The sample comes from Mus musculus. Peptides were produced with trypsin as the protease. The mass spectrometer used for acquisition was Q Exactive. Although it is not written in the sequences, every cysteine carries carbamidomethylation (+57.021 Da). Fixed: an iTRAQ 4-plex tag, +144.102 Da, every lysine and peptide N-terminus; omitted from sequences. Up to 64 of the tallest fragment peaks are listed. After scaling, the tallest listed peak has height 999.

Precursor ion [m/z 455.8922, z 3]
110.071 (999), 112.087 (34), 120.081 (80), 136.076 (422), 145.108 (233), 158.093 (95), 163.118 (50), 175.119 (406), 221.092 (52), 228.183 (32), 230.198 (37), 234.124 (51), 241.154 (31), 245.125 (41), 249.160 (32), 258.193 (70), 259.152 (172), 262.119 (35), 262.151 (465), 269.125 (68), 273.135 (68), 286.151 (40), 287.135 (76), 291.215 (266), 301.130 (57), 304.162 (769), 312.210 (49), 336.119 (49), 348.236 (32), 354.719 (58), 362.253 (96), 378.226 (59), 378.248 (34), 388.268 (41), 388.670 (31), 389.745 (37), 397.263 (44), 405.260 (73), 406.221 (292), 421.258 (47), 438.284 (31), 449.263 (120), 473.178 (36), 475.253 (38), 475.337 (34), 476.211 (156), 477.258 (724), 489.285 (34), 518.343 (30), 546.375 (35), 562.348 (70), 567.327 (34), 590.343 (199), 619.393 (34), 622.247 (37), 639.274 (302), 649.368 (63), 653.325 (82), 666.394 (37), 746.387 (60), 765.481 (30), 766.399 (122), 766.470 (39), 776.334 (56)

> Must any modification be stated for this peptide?
No, nothing to report.

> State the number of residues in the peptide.
A total of 10 residues.

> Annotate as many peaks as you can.
175.119 y1 +R, 304.162 y2 +E, 476.211 y4 +GD, 639.274 y5 +Y, 776.334 y6 +H, 388.670 y6++, 259.152 b1 +N, 406.221 b2 +F, 477.258 b3 +A, 590.343 b4 +L, 158.093 y1-NH3, 286.151 y2-H2O, 287.135 y2-NH3, 622.247 y5-NH3, 378.226 a2, 449.263 a3, 562.348 a4, 221.092 YG internal, 273.135 HY-CO internal, 301.130 HY internal, 336.119 YGD internal, 473.178 HYGD internal, 110.071 Imm-H, 112.087 Imm-R-NH3, 120.081 Imm-F, 136.076 Imm-Y, 145.108 intact tag

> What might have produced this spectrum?
NFALHYGDER
Confidence in the match: 99%

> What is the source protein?
Coiled-coil domain-containing protein 81 (Ccdc81, Q9D5W4), residues 337 to 346.

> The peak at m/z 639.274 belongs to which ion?
The ion observed at m/z 639.274 is y5. It represents the last 5 residues (YGDER), charge 1+.

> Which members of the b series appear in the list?
b1, b2, b3 and b4.

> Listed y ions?
y1, y2, y4, y5 and y6.